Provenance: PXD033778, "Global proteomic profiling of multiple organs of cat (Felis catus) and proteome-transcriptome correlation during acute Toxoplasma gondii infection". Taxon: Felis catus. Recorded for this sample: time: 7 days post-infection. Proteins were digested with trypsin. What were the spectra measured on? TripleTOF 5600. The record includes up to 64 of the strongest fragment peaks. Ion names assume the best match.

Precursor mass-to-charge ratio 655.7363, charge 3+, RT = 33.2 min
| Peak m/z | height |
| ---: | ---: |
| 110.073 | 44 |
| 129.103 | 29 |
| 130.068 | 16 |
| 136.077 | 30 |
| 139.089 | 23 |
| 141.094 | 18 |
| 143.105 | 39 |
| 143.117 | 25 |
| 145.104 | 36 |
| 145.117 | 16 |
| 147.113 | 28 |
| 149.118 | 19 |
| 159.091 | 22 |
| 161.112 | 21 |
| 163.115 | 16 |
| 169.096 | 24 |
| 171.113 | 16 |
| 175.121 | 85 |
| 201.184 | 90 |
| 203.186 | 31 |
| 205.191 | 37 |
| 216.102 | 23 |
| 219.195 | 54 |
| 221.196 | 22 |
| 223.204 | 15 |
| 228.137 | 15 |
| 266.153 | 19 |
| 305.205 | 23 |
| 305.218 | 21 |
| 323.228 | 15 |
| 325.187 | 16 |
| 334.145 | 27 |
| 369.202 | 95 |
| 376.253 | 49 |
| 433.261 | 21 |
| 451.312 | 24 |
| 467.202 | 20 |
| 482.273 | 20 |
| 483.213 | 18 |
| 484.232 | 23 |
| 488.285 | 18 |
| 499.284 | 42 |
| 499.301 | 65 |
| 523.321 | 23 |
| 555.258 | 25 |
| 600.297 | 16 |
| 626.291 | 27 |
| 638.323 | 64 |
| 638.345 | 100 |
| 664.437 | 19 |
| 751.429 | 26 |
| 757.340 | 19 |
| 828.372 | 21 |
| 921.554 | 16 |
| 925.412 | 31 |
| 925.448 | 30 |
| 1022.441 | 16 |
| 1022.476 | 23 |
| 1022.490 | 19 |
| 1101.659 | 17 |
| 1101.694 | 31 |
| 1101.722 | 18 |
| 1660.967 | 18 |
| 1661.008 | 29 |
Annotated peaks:
175.12: y1
499.30: y4
1101.69: y7
664.44: y9^2
376.25: b1
523.32: b2
638.35: b3
751.43: b4
482.27: y4-NH3
325.19: internal-PVQ
Call: (itraq8)-AFDILGIK(itraq8)PVQR (0.99)
PTMs: an iTRAQ 8-plex tag on the N-terminus and an iTRAQ 8-plex tag on K8; Matched intensity: 23%; Bonds covered: 7 of 11; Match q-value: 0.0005; From protein: Arginine--tRNA ligase, cytoplasmic (WWC1, A0ABI7YVE8); Position in protein: 1797-1808; Species: Felis catus